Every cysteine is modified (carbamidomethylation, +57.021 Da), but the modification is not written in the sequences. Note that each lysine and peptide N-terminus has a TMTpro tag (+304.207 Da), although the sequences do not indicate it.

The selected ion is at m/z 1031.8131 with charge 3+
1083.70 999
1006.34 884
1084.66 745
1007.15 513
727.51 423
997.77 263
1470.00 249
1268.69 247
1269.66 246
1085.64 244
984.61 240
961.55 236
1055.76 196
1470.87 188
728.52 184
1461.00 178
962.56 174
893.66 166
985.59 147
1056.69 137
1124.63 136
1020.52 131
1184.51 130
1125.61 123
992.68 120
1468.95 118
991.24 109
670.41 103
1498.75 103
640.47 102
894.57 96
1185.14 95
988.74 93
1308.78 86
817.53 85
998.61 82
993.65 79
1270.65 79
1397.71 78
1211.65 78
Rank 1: TSFSPCVPQCQTQGSYGSFTEQHR (99%)
Mass error: +4.3 ppm
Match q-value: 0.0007
Protein: Keratinocyte proline-rich protein (KPRP, Q5T749)
Protein's organism: Homo sapiens
Labelled peaks: 670.41 y5, 817.53 y6, 961.55 y8, 1124.63 y9, 1211.65 y10, 1268.69 y11, 893.66 y15^2, 1006.34 y17^2, 1055.76 y18^2, 1184.51 y20^2, 640.47 b3, 727.51 b4, 984.61 b6, 1083.70 b7, 1308.78 b9, 728.52 b4+i, 962.56 y8+i, 1084.66 b7+i, 1269.66 y11+i

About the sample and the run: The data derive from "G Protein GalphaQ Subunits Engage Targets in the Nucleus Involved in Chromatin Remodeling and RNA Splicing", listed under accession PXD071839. Origin (species): Homo sapiens. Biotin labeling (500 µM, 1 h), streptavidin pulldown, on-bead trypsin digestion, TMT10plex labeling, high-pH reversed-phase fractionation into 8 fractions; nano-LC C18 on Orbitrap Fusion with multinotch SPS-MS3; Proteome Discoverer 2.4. Sample details: strain: HEK293A; material: cells; extract: streptavidin pulldown of biotinylated proteins; multiplexed conditions: Galphaq(Q209L)-TurboID, Galphaq(wild type)-TurboID, TurboID-CaaX control. The protein sample was treated with trypsin for digestion. Peptides were fragmented with CID and the spectra were recorded on Orbitrap Fusion. Fragment m/z values are accurate only to about 0.5.